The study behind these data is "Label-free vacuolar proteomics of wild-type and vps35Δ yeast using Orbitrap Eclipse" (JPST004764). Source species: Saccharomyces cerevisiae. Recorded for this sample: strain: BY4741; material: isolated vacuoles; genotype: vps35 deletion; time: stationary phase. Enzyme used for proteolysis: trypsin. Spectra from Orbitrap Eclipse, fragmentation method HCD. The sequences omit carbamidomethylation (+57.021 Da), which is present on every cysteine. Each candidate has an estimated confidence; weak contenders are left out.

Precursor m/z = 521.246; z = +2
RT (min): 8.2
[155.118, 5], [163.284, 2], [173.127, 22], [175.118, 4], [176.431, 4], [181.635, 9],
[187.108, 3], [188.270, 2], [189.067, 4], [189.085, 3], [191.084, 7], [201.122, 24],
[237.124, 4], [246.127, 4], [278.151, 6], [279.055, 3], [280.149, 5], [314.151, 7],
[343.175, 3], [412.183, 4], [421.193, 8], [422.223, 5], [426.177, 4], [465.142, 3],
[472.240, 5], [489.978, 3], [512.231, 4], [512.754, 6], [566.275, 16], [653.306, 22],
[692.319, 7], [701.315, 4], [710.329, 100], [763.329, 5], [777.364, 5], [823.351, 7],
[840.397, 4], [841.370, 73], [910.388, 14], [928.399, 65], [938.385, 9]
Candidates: {"LSMGSGSSTSK": "near certain, 99%"}
Mods: none | Formula: C40H72N12O18S | Monoisotopic mass: 1040.4808 Da | Share of listed intensity explained: 76% | Bond coverage: 6 of 10 | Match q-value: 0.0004 | Observed mass: 1040.477 Da
Peak assignments: 173.127: a2, 189.067: MG internal, 189.085: ST internal, 201.122: b2, 246.127: y5-H2O(2+), 314.151: b3-H2O, 412.183: y9-H2O(2+), 422.223: y4, 566.275: y6, 653.306: y7, 692.319: y8-H2O, 710.329: y8, 823.351: y9-H2O, 841.370: y9, 910.388: y10-H2O, 928.399: y10